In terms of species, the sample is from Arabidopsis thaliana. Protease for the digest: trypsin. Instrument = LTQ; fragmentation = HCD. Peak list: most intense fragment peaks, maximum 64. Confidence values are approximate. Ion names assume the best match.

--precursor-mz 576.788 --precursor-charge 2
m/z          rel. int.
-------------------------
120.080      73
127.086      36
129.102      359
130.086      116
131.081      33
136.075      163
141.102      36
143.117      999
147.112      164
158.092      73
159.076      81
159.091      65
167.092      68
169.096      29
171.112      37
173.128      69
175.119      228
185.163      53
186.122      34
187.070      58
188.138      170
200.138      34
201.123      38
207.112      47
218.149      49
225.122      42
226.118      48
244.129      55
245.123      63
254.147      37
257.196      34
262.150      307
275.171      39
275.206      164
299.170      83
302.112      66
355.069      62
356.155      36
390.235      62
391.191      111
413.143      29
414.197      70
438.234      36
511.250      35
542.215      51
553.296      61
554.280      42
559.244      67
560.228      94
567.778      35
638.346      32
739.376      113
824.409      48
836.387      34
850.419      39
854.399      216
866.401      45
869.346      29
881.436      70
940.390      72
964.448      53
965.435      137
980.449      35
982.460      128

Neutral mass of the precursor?
First m/z − 1.00728, then × 2: 1151.561 Da.

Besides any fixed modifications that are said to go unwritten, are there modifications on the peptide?
Yes, the peptide carries carbamidomethylation on the N-terminus.

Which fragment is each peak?
147.112 → y1 +K
275.206 → y2 +K
390.235 → y3 +D
553.296 → y4 +Y
739.376 → y5 +W
854.399 → y6 +D
982.460 → y7 +Q
171.112 → b1 +[Carbamidomethyl]-I
299.170 → b2 +Q
414.197 → b3 +D
129.102 → y1-18
130.086 → y1-17
257.196 → y2-18
836.387 → y6-18
964.448 → y7-18
965.435 → y7-17
143.117 → a1
567.778 → p-18^2+
244.129 → int(DK)
302.112 → int(DW)
136.075 → imm(Y)
159.091 → imm(W)

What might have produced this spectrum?
[Carbamidomethyl]-IQDWYDKK (0.90)

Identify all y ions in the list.
y1, y2, y3, y4, y5, y6 and y7.

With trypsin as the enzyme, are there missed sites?
Yes: after K7 (1 in all).